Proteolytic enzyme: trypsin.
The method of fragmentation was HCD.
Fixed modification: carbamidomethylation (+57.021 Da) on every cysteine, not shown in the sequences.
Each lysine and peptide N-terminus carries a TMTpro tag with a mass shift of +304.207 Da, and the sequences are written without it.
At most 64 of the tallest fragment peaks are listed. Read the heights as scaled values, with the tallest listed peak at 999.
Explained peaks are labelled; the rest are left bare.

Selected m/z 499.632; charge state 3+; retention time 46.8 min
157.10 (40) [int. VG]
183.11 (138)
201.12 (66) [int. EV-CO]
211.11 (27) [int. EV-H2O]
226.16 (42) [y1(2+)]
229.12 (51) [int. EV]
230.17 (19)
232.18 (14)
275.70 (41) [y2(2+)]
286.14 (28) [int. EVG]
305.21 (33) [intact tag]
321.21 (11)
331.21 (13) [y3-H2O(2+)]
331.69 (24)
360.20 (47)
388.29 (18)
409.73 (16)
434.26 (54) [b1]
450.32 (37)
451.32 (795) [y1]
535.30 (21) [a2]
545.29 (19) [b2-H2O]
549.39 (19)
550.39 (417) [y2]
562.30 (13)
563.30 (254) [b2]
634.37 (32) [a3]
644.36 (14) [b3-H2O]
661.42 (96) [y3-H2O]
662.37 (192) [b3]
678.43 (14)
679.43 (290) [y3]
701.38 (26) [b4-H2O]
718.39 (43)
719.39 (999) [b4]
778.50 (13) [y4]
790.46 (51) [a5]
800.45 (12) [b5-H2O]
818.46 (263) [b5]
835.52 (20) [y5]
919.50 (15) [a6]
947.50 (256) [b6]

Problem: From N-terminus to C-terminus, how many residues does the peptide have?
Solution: Residue count: 8.

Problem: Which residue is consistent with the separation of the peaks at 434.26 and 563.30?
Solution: The residue matching the gap of 129.04 is glutamate (E), residue mass 129.04.

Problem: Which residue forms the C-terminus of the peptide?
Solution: That is lysine (K).

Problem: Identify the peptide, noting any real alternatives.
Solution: EEVGVEVK 99%

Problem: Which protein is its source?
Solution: F-box only protein 21 (Fbxo21, Q8VDH1), residues 484 to 491.

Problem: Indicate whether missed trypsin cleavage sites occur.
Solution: None present.